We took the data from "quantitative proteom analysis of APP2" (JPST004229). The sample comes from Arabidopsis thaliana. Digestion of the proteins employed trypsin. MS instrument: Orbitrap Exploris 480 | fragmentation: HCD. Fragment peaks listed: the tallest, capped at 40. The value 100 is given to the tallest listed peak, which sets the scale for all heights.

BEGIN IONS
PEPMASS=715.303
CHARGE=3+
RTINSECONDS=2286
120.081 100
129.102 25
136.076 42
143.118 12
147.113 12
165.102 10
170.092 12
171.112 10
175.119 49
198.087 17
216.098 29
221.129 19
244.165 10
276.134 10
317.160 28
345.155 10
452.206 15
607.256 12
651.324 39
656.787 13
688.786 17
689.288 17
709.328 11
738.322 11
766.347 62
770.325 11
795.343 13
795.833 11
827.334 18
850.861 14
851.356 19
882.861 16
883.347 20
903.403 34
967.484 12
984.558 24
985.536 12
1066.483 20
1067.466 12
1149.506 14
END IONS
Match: GGTFQNYYM(ox)YHGGTNFDR 99%
PTMs: oxidation on M9 | Elemental formula: C95H126N26O30S | Calculated mass: 2142.8854 Da | Bonds covered: 11 of 17 | Measured neutral mass: 2142.887 Da
Identified fragments:
mz,ion
175.12,y1 +R
276.13,y4^2 +NFD
709.33,y6 +GT
766.35,y7 +G
903.40,y8 +H
452.21,y8^2
1066.48,y9 +Y
607.26,y10^2 +M(ox)
688.79,y11^2 +Y
770.33,y12^2 +Y
827.33,y13^2 +N
216.10,b3 +GGT
1149.51,y10-CH4SO
656.79,y11-CH4SO^2
738.32,y12-CH4SO^2
795.34,y13-CH4SO^2
882.86,y14-NH3^2
198.09,b3-H2O
345.16,b4-H2O
120.08,Imm-F
136.08,Imm-Y
689.29,y11^2 13C